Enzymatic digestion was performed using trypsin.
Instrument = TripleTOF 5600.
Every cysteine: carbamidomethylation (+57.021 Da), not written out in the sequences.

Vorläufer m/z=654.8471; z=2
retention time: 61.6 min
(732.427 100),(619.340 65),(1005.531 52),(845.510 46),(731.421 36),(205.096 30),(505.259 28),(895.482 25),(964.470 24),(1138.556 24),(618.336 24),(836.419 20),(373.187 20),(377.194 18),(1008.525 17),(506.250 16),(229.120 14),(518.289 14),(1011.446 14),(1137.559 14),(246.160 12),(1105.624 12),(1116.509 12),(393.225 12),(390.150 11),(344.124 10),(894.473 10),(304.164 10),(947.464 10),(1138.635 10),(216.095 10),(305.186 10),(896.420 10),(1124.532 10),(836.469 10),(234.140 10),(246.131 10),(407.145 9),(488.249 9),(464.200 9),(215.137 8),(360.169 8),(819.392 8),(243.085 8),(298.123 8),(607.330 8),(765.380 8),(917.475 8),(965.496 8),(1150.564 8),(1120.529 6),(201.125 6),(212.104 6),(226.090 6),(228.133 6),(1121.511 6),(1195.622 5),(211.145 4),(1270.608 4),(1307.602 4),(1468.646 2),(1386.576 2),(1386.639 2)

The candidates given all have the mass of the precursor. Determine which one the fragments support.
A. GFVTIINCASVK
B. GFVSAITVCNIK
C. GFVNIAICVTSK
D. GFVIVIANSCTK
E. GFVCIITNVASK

E - GFVCIITNVASK.

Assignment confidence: highly likely, 90%
Labelled peaks:
  234.140 y2
  305.186 y3
  518.289 y5
  619.340 y6
  732.427 y7
  845.510 y8
  1005.531 y9
  205.096 b2
  304.164 b3
  464.200 b4
  373.187 int(VCI)
  488.249 int(CIIT)